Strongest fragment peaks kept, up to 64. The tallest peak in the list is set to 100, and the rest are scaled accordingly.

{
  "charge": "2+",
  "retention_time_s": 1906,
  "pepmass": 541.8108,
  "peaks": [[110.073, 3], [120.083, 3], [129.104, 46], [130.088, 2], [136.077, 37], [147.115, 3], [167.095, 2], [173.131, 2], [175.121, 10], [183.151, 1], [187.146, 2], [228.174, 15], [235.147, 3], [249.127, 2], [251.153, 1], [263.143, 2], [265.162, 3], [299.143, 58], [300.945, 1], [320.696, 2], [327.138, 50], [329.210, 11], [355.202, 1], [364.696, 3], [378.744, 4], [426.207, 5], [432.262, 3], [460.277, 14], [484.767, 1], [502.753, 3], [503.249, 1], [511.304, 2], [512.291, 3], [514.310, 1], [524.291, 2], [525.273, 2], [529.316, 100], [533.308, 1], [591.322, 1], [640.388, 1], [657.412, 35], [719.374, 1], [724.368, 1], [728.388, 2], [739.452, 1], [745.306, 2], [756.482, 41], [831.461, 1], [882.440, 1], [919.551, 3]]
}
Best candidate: YYVKPSVAR (near certain, 99%)
Mods: none; Elemental formula: C51H79N13O13; Mass error: +13.9 ppm; Share of listed intensity explained: 81%; Termini: one end was not made by the enzyme
Identified fragments:
529.316	y5
299.143	a2
327.138	b2
756.482	y7
136.077	Imm-Y
657.412	y6
228.174	VK internal
460.277	y8²⁺
329.210	y6²⁺
175.121	y1
426.207	b3
378.744	y7²⁺
235.147	YV-CO internal
919.551	y8
512.291	y5-NH3
265.162	y5²⁺
432.262	y4
511.304	y5-H2O
320.696	y6-NH3²⁺
263.143	YV internal
355.202	PSVA internal
640.388	y6-NH3
739.452	y7-NH3

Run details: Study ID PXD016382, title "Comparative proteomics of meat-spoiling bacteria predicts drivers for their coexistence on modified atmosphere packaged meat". Sample conditions: material: bacterial cells; medium: meat simulation medium; time: exponential growth phase. Proteins were digested with trypsin. These are HCD spectra acquired on Q Exactive HF-X.